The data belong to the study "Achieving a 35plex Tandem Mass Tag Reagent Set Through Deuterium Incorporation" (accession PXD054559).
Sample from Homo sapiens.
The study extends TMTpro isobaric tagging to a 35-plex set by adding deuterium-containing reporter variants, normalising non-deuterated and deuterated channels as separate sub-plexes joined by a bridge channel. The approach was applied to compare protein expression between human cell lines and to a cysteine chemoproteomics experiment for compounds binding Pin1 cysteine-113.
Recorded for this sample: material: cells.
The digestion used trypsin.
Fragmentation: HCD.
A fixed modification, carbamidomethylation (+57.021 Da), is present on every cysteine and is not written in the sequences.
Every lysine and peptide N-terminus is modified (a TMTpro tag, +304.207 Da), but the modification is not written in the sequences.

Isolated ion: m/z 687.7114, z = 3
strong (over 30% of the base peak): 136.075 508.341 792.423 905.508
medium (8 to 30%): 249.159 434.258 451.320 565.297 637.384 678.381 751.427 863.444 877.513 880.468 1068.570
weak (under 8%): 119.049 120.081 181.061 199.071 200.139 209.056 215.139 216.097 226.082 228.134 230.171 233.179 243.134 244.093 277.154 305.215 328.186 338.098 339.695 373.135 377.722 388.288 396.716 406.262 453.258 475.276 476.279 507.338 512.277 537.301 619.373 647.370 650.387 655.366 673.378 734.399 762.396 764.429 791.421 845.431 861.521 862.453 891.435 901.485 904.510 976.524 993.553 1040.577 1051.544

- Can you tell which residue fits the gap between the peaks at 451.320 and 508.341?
  The residue mass of glycine (G) is 57.021, which matches the gap of 57.021.

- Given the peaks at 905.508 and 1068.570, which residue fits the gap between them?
  gap=163.062; residue=tyrosine (Y); residue mass=163.063

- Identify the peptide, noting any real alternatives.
    EMLNLYIENEGK - almost certain, 99%

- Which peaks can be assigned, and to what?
  immonium Y = 136.075, LN-28 internal = 200.139, IE-28 internal = 215.139, EN-28 internal = 216.097, EN-18 internal = 226.082, LN internal = 228.134, IE internal = 243.134, EN internal = 244.093, LY-28 internal = 249.159, LY internal = 277.154, intact tag = 305.215, ENE internal = 373.135, a1 = 406.262, b1 = 434.258, y1 = 451.320, y2 = 508.341, a2 = 537.301, b2 = 565.297, y3-18 = 619.373, y3 = 637.384, a3 = 650.387, b3 = 678.381, y4-17 = 734.399, y4 = 751.427, a4 = 764.429, b4 = 792.423, y5-18 = 862.453, y5-17 = 863.444, a5 = 877.513, y5 = 880.468, b5 = 905.508, y6-17 = 976.524, y6 = 993.553, a6 = 1040.577, b6-17 = 1051.544, b6 = 1068.570

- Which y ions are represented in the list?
  y1, y2, y3, y4, y5 and y6.

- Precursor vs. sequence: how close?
  Calc. m/z 687.7109, error +0.7 ppm.

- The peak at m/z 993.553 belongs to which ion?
  The ion at m/z 993.553 is y6, corresponding to the last 6 residues (IENEGK), charge 1+.